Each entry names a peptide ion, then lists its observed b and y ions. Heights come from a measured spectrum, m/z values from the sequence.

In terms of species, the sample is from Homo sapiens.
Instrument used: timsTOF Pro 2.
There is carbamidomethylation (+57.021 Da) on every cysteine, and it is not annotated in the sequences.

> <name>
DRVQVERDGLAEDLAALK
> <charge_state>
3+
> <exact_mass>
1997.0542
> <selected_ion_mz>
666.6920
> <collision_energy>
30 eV
# mass, height, annotation
260.197, 34, y(2)
331.234, 29, y(3)
364.190, 36, b(6) 2+
402.271, 18, y(4)
499.754, 36, b(8) 2+
515.355, 34, y(5)
598.331, 52, b(5)
620.326, 24, b(11) 2+
636.351, 24, y(12) 2+
700.873, 5, y(13) 2+
727.373, 24, b(6)
742.360, 100, b(13) 2+
759.425, 12, y(7)
798.902, 54, b(14) 2+
814.436, 45, y(15) 2+
830.462, 5, y(8)
834.421, 80, b(15) 2+
869.940, 76, b(16) 2+
883.474, 18, b(7)
926.482, 54, b(17) 2+
1000.567, 18, y(10)

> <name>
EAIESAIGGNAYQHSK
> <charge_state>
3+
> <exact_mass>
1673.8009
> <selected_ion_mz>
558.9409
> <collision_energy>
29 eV
# mass, height, annotation
314.171, 22, b(3)
331.666, 84, y(5) 2+
371.204, 25, y(3)
443.214, 46, b(4)
452.717, 29, y(8) 2+
481.228, 62, y(9) 2+
499.262, 37, y(4)
537.770, 87, y(10) 2+
573.289, 90, y(11) 2+
601.283, 18, b(6)
616.805, 100, y(12) 2+
662.326, 38, y(5)
681.326, 59, y(13) 2+
714.367, 25, b(7)
733.363, 73, y(6)
737.868, 54, y(14) 2+
847.406, 27, y(7)
904.427, 19, y(8)
942.453, 16, b(10)
961.449, 95, y(9)
1074.533, 30, y(10)
1145.570, 32, y(11)

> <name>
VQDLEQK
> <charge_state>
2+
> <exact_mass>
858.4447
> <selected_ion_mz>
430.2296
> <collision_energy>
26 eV
# mass, height, annotation
228.134, 26, b(2)
275.171, 31, y(2)
343.161, 12, b(3)
404.214, 73, y(3)
456.245, 22, b(4)
517.298, 28, y(4)
585.288, 31, b(5)
632.325, 100, y(5)
713.346, 19, b(6)
760.384, 51, y(6)

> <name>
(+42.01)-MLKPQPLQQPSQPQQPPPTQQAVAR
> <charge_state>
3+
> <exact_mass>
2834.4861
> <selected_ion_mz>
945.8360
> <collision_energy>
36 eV
# mass, height, annotation
415.237, 51, b(3)
416.262, 49, y(4)
512.290, 55, b(4)
532.796, 68, y(10) 2+
544.320, 55, y(5)
553.805, 54, b(9) 2+
596.825, 43, y(11) 2+
602.331, 32, b(10) 2+
640.349, 35, b(5)
645.847, 40, b(11) 2+
672.379, 28, y(6)
709.381, 74, y(13) 2+
709.877, 71, b(12) 2+
773.410, 38, y(14) 2+
773.426, 44, y(7)
822.432, 77, b(14) 2+
850.486, 36, b(7)
865.453, 81, y(16) 2+
870.479, 17, y(8)
886.462, 100, b(15) 2+
929.482, 40, y(17) 2+
934.988, 17, b(16) 2+
967.532, 25, y(9)
978.544, 33, b(8)
993.511, 50, y(18) 2+
1050.053, 44, y(19) 2+
1064.585, 70, y(10)
1098.580, 65, y(20) 2+
1106.603, 34, b(9)
1192.643, 23, y(11)
1211.135, 16, y(22) 2+
1246.142, 27, b(22) 2+
1290.688, 46, b(11)
1417.755, 17, y(13)
1418.746, 28, b(12)
1643.857, 15, b(14)

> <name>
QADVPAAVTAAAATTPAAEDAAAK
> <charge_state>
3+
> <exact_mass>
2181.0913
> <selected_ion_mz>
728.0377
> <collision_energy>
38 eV
# mass, height, annotation
200.103, 17, b(2)
289.187, 12, y(3)
315.130, 24, b(3)
360.224, 23, y(4)
414.198, 33, b(4)
422.214, 24, y(9) 2+
472.738, 16, y(10) 2+
475.251, 19, y(5)
511.251, 12, b(5)
523.262, 13, y(11) 2+
582.288, 7, b(6)
604.294, 13, y(6)
653.325, 48, b(7)
665.336, 2, y(15) 2+
675.331, 16, y(7)
715.860, 14, y(16) 2+
746.368, 17, y(8)
752.394, 29, b(8)
836.431, 8, y(19) 2+
843.421, 100, y(9)
853.441, 16, b(9)
884.957, 8, y(20) 2+
924.479, 9, b(10)
934.492, 14, y(21) 2+
944.468, 36, y(10)
995.516, 12, b(11)
1027.524, 3, y(23) 2+
1045.516, 20, y(11)
1066.553, 8, b(12)
1116.553, 20, y(12)
1137.590, 2, b(13)
1187.590, 13, y(13)
1258.627, 11, y(14)
1329.664, 2, y(15)

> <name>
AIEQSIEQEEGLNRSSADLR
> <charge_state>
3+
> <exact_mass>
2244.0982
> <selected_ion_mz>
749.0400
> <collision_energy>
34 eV
# mass, height, annotation
288.203, 62, y(2)
403.230, 46, y(3)
442.230, 55, b(4)
459.741, 87, y(8) 2+
529.262, 69, b(5)
544.794, 32, y(10) 2+
561.299, 58, y(5)
609.315, 64, y(11) 2+
648.331, 61, y(6)
673.837, 63, y(12) 2+
737.866, 75, y(13) 2+
802.387, 100, y(14) 2+
858.929, 61, y(15) 2+
902.445, 73, y(16) 2+
918.475, 32, y(8)
966.474, 52, y(17) 2+
1030.996, 53, y(18) 2+

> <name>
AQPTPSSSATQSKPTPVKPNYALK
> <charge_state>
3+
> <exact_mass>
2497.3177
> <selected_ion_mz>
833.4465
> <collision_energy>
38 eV
# mass, height, annotation
297.156, 18, b(3)
398.203, 34, b(4)
614.358, 42, y(11) 2+
678.406, 40, y(12) 2+
705.393, 43, y(6)
827.389, 52, b(9)
833.426, 100, b(17) 2+
833.488, 7, y(7)
1003.021, 41, b(20) 2+
1051.068, 97, y(20) 2+
1101.592, 13, y(21) 2+
1150.118, 83, y(22) 2+

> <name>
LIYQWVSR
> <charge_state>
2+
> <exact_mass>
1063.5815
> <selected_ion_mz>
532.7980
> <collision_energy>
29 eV
# mass, height, annotation
227.175, 7, b(2)
262.151, 5, y(2)
361.219, 10, y(3)
390.239, 3, b(3)
518.297, 3, b(4)
547.299, 41, y(4)
675.357, 16, y(5)
704.377, 1, b(5)
803.445, 3, b(6)
838.421, 100, y(6)
890.477, 5, b(7)
951.505, 4, y(7)

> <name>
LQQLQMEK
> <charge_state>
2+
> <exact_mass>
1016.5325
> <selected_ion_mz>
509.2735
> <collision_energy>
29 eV
# mass, height, annotation
242.150, 14, b(2)
276.155, 18, y(2)
370.208, 13, b(3)
407.196, 17, y(3)
483.293, 18, b(4)
535.254, 38, y(4)
611.351, 2, b(5)
648.339, 29, y(5)
742.392, 12, b(6)
776.397, 100, y(6)
871.434, 8, b(7)
904.456, 23, y(7)

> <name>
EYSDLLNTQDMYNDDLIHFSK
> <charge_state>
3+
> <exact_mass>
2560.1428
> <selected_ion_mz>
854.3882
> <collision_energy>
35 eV
# mass, height, annotation
495.172, 65, b(4)
518.272, 62, y(4)
608.256, 87, b(5)
721.340, 79, b(6)
744.440, 32, y(6)
813.367, 97, y(13) 2+
863.891, 100, y(14) 2+
920.912, 82, y(15) 2+
936.431, 86, b(8)
974.494, 36, y(8)
977.454, 94, y(16) 2+
1033.996, 91, y(17) 2+
1088.537, 78, y(9)
1091.510, 32, y(18) 2+
1135.026, 61, y(19) 2+
1179.516, 74, b(10)
1216.557, 32, y(20) 2+
1251.600, 52, y(10)

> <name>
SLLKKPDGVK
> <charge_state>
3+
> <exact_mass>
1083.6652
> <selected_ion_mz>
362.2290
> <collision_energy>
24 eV
# mass, height, annotation
303.203, 50, y(3)
386.240, 61, y(7) 2+
418.230, 30, y(4)
442.782, 98, y(8) 2+
515.282, 66, y(5)
643.377, 100, y(6)
771.472, 8, y(7)

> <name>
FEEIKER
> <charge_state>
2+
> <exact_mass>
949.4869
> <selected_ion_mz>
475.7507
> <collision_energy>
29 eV
# mass, height, annotation
277.118, 30, b(2)
304.162, 25, y(2)
406.161, 21, b(3)
432.257, 58, y(3)
519.245, 15, b(4)
545.341, 81, y(4)
647.340, 14, b(5)
674.383, 100, y(5)
776.383, 9, b(6)
803.426, 73, y(6)

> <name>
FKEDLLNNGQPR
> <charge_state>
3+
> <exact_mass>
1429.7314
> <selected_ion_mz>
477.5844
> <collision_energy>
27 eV
# mass, height, annotation
272.172, 24, y(2)
276.171, 12, b(2)
400.230, 14, y(3)
456.257, 24, y(8) 2+
457.252, 71, y(4)
516.261, 18, b(9) 2+
520.240, 22, b(4)
571.295, 22, y(5)
633.324, 41, b(5)
642.339, 18, y(11) 2+
685.338, 100, y(6)
746.408, 34, b(6)
798.422, 14, y(7)
860.451, 16, b(7)
911.506, 9, y(8)
1031.516, 20, b(9)

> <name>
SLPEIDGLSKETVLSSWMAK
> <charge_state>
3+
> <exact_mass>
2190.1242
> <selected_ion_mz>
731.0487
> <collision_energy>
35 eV
# mass, height, annotation
201.123, 67, b(2)
349.190, 97, y(3)
427.219, 10, b(4)
535.270, 28, y(4)
540.303, 61, b(5)
576.292, 78, y(10) 2+
585.306, 74, b(11) 2+
622.302, 83, y(5)
640.339, 65, y(11) 2+
685.364, 8, b(13) 2+
709.334, 98, y(6)
712.351, 49, b(7)
740.397, 40, y(13) 2+
768.908, 82, y(14) 2+
822.418, 65, y(7)
826.422, 51, y(15) 2+
882.964, 8, y(16) 2+
921.486, 48, y(8)
947.485, 59, y(17) 2+
987.498, 39, b(18) 2+
996.011, 100, y(18) 2+
1022.534, 71, y(9)
1040.562, 34, b(10)
1151.577, 37, y(10)
1169.605, 51, b(11)
1270.652, 29, b(12)
1279.672, 22, y(11)
1369.721, 9, b(13)